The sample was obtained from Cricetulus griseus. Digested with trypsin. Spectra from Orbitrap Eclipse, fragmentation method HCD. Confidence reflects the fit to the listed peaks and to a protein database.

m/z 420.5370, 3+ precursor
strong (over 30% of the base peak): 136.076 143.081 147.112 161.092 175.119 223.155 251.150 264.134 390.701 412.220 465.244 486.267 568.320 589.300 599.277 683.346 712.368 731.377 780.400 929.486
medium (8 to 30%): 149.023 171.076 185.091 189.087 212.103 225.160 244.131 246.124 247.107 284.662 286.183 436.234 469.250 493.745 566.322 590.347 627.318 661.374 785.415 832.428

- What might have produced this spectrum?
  {"STQYPDVNHAK": 0.99}

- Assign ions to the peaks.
  390.70 y7++, 147.11 y1+, 136.08 imm. Y, 780.40 y7+, 683.35 y6+, 568.32 y5+, 161.09 a2+, 469.25 y4+, 189.09 b2+, 284.66 y5++, 171.08 b2-H2O+